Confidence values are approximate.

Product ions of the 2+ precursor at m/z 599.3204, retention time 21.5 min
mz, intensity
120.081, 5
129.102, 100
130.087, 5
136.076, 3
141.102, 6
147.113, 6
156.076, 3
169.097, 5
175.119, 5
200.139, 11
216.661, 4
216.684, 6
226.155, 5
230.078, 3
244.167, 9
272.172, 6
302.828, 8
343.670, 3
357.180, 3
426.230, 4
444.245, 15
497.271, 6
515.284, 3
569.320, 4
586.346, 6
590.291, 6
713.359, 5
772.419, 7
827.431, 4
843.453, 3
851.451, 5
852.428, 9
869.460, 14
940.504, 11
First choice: (ac)-SAKPADASRPR
ID confidence: confident, 99%
Modifications: acetylation on the N-terminus; Precursor mass error: +0.1 ppm; Explained intensity: 22%
Annotation: 175.12 y1 | 272.17 y2 | 426.23 b4 | 497.27 b5 | 569.32 y5-NH3 | 586.35 y5 | 772.42 y7 | 851.45 y8-H2O | 852.43 y8-NH3 | 869.46 y8

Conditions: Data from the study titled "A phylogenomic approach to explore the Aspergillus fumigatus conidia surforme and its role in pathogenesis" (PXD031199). Conditions of this sample: material: conidial surface peptides (trypsin shaving); medium: potato dextrose agar. Digest: trypsin. Spectrometer: Q Exactive HF.